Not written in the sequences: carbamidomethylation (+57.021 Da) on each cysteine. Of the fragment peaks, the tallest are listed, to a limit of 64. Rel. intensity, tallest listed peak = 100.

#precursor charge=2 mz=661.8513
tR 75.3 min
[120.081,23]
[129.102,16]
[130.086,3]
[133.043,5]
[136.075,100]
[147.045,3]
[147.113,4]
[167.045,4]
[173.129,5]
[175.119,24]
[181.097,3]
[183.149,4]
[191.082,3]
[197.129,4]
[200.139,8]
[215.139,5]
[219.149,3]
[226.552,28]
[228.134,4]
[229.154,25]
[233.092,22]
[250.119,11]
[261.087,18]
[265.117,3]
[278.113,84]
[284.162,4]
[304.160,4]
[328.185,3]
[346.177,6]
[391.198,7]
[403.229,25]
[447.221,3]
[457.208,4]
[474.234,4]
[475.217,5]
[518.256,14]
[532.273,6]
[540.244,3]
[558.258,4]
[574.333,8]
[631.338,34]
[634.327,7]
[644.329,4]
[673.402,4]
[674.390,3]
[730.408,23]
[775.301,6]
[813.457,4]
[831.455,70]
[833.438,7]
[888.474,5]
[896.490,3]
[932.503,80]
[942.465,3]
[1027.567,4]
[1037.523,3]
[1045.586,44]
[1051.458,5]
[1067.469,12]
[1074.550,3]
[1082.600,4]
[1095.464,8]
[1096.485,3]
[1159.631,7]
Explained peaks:
* 175.119 = y1 +R
* 304.160 = y2 +E
* 403.229 = y3 +V
* 518.256 = y4 +D
* 631.338 = y5 +L
* 730.408 = y6 +V
* 831.455 = y7 +T
* 932.503 = y8 +T
* 1045.586 = y9 +L
* 1159.631 = y10 +N
* 278.113 = b2 +YN
* 391.198 = b3 +L
* 1027.567 = y9-H2O
* 261.087 = b2-NH3
* 474.234 = b4-H2O
* 475.217 = b4-NH3
* 250.119 = a2
* 197.129 = LT-H2O internal
* 200.139 = NL-CO internal
* 215.139 = LT internal
* 228.134 = NL internal
* 328.185 = VLD internal
* 136.075 = immonium Y
Possible peptides:
#1 YNLTTVLDVER (prob. 0.99)
Modifications: none; Chemical formula: C58H95N15O20; Calculated monoisotopic mass: 1321.6878 Da; Share of listed intensity explained: 68%; Bond coverage: 10 of 10; Protein: Beta sliding clamp (Ferpe_1608, H9UDS4); Residues: 106-116; Neutral mass: 1321.688 Da; Residues the ladder does not order: none

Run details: The analysed material came from Fervidobacterium pennivorans DSM 9078. Sample details: strain: DSM 9078; genome: CP003260. Cleavage enzyme: trypsin. For these measurements the instrument was Orbitrap Exploris 480.